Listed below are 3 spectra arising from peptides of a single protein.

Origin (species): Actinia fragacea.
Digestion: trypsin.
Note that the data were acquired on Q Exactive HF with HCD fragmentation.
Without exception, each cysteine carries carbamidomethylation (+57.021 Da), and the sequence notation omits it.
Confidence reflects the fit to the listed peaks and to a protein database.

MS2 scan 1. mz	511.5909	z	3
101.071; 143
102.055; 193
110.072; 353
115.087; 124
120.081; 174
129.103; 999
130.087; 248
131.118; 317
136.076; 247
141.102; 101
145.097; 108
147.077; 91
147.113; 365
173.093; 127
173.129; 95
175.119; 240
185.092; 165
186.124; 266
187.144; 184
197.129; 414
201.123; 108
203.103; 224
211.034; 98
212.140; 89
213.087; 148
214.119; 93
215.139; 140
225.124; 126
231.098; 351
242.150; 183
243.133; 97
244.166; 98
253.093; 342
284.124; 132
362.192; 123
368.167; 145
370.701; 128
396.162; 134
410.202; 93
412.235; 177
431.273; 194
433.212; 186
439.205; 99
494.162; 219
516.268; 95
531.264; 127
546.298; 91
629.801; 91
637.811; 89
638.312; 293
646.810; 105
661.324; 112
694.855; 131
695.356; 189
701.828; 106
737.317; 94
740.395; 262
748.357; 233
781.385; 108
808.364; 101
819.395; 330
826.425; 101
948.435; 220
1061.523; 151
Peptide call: LQTELEASDDQRK
Confidence in the match: firm, 99%
Marked peaks: y1-H2O 129.10, y1 147.11, y7 819.40, y1-NH3 130.09, y6 748.36, y8 948.44, y3 431.27, imm E 102.06, b2 242.15, y9 1061.52, imm Q 101.07, y9^2+ 531.26, b2-NH3 225.12, y5 661.32, y12-NH3^2+ 701.83, y7^2+ 410.20, y4 546.30

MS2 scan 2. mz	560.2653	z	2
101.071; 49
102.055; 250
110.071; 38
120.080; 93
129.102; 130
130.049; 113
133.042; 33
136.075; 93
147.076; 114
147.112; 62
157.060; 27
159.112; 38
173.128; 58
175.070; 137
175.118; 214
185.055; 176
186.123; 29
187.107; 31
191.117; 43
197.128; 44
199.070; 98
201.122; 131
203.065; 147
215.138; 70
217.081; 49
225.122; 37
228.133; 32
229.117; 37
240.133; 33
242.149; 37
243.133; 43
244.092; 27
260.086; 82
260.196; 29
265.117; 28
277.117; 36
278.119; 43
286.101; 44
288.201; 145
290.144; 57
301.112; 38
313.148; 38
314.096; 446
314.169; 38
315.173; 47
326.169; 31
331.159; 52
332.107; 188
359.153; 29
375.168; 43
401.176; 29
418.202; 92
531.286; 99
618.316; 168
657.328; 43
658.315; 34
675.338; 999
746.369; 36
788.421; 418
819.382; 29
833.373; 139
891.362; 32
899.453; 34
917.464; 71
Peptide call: DSELGSLQDR
Confidence in the match: firm, 99%
Marked peaks: y6 675.34, b3-H2O 314.10, y7 788.42, imm E 102.06, y1 175.12, b3 332.11, b2-H2O 185.06, y5 618.32, b2 203.07, a2 175.07, int SL 201.12, y4 531.29, int SE-H2O 199.07, y3 418.20, y8 917.46, int EL-CO 215.14, int SL-CO 173.13, y2 290.14, imm Q 101.07, int SE 217.08, y6-H2O 657.33, int EL 243.13, int EL-H2O 225.12, int LQ 242.15, y6-NH3 658.32, y8-H2O 899.45, y3-NH3 401.18, int QD 244.09

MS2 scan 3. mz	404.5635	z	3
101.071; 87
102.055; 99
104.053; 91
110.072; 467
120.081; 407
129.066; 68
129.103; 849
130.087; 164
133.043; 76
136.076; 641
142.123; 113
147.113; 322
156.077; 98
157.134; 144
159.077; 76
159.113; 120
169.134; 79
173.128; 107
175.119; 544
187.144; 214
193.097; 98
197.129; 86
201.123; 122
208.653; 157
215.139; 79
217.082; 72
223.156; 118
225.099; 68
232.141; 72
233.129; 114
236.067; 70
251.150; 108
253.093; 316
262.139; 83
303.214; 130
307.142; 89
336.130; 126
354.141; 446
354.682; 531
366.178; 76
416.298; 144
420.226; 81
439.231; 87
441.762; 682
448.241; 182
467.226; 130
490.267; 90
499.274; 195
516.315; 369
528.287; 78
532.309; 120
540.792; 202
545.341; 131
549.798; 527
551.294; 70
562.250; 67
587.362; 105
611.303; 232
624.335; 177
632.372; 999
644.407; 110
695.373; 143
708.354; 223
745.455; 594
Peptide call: LTDHISELKR
Confidence in the match: firm, 99%
Marked peaks: y5 632.37, y7^2+ 441.76, y6 745.46, y1 175.12, y9^2+ 549.80, imm H 110.07, int TDH 354.14, a2 187.14, y9-H2O^2+ 540.79, y8^2+ 499.27, y3^2+ 208.65, y3 416.30, y4 545.34, y2 303.21, b4 467.23, int TDH-H2O 336.13, imm E 102.06, y8-H2O^2+ 490.27, a4 439.23, b2-H2O 197.13, b2 215.14, int DHI 366.18

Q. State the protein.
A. Centrosome-associated protein CEP250-like (LOC116292767, A0A6P8HHX7, Actinia tenebrosa).